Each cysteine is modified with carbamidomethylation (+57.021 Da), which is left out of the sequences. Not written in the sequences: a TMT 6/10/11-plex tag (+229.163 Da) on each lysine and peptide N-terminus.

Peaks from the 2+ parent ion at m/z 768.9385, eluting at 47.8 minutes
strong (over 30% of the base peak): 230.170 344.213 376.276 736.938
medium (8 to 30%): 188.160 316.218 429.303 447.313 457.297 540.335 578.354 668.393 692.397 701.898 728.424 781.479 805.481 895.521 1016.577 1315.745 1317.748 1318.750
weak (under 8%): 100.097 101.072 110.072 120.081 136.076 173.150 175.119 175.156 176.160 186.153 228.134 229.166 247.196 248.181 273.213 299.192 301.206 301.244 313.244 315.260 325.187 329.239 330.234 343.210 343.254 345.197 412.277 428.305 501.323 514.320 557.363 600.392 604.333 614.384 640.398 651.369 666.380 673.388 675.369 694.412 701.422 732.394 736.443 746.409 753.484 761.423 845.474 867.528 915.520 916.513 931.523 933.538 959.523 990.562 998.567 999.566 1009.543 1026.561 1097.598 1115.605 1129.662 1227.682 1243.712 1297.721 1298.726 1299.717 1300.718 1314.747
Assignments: {"y(1)": 376.276, "y(2)": 447.313, "y(3)": 578.354, "y(4)": 692.397, "y(5)": 805.481, "y(6)": 933.538, "b(1)": 344.213, "b(2)": 457.297, "b(3)": 604.333, "b(4)": 732.394, "b(5)": 845.474, "b(6)": 959.523, "y(4)-NH3": 675.369, "y(6)-NH3": 916.513, "y(7)-CH4SO": 1016.577, "y(8)-CH4SO": 1129.662, "b(3)-CH4SO": 540.335, "b(4)-CH4SO": 668.393, "b(5)-CH4SO": 781.479, "b(6)-CH4SO": 895.521, "b(7)-CH4SO": 1026.561, "b(8)-CH4SO": 1097.598, "a(1)": 316.218, "a(2)": 429.303, "a(6)": 931.523, "precursor-CH4SO^2+": 736.938, "immonium Q": 101.072, "cleaved tag": 230.170}
Ranking:
1. NLM[Oxidation]QLNMAK - 0.99
Mods: oxidation on M3
Molecular formula: C60[13C]8H119N15[15N]2O18S2
Calculated monoisotopic mass: 1535.8570 Da
Precursor mass error: +3.6 ppm
Matched intensity: 67%
Protein: Keratocan (Kera, O35367)
Protein's organism: Mus musculus
Measured neutral mass: 1535.862 Da
Residues whose order the peaks leave open: none

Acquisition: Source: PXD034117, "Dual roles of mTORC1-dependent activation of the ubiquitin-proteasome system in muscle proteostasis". Derived from Mus musculus. Sample details: material: skeletal muscle. Proteolysis: trypsin. Recorded on Q Exactive HF.